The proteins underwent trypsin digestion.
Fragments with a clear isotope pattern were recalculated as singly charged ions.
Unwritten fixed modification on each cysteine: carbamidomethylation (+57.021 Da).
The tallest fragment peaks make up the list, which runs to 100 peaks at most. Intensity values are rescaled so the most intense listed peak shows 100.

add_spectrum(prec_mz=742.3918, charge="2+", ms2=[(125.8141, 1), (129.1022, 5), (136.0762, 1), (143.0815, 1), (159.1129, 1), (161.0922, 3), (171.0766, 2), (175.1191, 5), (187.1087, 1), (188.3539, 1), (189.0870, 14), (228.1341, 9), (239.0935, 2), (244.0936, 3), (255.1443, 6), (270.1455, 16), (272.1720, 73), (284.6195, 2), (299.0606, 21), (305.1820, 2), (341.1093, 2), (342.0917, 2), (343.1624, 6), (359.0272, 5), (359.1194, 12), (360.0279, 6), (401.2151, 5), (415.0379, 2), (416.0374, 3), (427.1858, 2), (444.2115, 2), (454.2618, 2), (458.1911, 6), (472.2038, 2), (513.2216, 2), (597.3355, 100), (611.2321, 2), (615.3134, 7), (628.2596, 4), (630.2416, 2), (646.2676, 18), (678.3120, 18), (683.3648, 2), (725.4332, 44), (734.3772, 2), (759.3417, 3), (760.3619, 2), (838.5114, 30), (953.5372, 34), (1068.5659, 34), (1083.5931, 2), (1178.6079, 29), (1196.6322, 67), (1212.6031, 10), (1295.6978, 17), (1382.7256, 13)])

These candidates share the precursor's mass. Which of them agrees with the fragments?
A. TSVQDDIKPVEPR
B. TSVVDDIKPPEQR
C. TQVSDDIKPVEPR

Best fit: A
Matched b and y ions per candidate: 15 for A, 5 for B and 12 for C.

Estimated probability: 99%
Fragment assignments: 597.34 = y5, 272.17 = y2, 1196.63 = y10, 725.43 = y6, 1068.57 = y9, 953.54 = y8, 838.51 = y7, 1178.61 = y10-18, 646.27 = b6, 1295.70 = y11, 270.15 = b3-18, 189.09 = b2, 1382.73 = y12, 359.12 = int(QDD), 1212.60 = b11, 228.13 = int(VQ), 255.14 = y2-17, 458.19 = int(VQDD), 343.16 = int(VQD), 401.22 = y3, 175.12 = y1, 628.26 = b6-18, 161.09 = a2, 244.09 = int(QD), 759.34 = b7, 171.08 = b2-18, 472.20 = int(QDDI), 159.11 = int(SV-28), 187.11 = int(SV)